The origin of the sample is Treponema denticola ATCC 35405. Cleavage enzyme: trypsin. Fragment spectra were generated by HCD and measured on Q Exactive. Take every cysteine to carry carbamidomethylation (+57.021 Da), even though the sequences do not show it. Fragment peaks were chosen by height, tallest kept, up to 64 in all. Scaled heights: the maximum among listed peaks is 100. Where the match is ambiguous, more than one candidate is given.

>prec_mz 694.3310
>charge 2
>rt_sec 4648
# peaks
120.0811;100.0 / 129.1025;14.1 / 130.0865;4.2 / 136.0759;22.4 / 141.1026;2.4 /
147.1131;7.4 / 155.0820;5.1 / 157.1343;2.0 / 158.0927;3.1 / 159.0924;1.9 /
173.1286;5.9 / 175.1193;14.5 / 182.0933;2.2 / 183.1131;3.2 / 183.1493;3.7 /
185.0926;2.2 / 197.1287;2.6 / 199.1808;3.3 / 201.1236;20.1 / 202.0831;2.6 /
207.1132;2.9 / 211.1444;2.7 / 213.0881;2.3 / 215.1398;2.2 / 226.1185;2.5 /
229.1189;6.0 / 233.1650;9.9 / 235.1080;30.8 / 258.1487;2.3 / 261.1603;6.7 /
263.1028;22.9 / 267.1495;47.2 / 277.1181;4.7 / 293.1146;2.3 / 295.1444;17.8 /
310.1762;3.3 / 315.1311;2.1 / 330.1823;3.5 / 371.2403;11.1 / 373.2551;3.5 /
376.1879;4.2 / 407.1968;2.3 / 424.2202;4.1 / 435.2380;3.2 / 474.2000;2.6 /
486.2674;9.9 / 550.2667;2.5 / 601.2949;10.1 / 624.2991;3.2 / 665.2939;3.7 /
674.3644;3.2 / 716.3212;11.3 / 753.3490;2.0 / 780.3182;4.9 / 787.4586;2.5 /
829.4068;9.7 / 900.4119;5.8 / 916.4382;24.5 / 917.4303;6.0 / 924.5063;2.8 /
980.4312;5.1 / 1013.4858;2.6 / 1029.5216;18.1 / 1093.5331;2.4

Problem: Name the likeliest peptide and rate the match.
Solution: FFLSLDDDLM[+15.9949]R
Assignment confidence: 0.99

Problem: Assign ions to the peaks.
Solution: {"F immonium": 120.0811, "a(2)": 267.1495, "y(8)-CH4SO": 916.4382, "y(9)-CH4SO": 1029.5216, "b(2)": 295.1444, "y(1)": 175.1193, "y(6)-CH4SO": 716.3212, "y(3)-CH4SO": 371.2403, "y(5)-CH4SO": 601.2949, "y(4)-CH4SO": 486.2674, "y(7)-CH4SO": 829.4068, "y(8)": 980.4312, "y(6)": 780.3182, "y(5)": 665.2939, "y(3)": 435.2380, "y(1)-NH3": 158.0927, "y(4)": 550.2667, "y(9)": 1093.5331}

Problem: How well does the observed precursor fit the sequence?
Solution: Theory gives m/z 694.3318; the error is then -1.1 ppm.

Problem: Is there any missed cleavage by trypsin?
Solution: None present.